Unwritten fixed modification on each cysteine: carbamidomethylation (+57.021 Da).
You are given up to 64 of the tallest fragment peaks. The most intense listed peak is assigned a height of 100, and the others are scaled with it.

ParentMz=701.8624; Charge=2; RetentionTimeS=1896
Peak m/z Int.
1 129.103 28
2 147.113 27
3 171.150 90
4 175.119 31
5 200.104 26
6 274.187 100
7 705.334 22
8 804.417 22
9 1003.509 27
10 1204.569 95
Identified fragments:
175.119 y1 +R
274.187 y2 +V
705.334 y6
804.417 y7 +V
1003.509 y9 +AQ
1204.569 y12 +GGS
171.150 a2
200.104 int AQ
Candidates:
1. VVGGSAQVCGVDVR, 0.90
Molecular formula: C57H99N19O20S
Precursor mass error: +4.8 ppm
Backbone bonds with an ion: 6 of 13
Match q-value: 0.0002
Residues the ladder does not order: G3-S5, A6-Q7, C9-D12

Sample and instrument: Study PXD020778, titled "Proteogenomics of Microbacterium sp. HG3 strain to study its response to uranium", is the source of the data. The sample was obtained from Microbacterium sp. Conditions of this sample: strain: HG3. enzyme=trypsin. Data were collected on Q Exactive HF.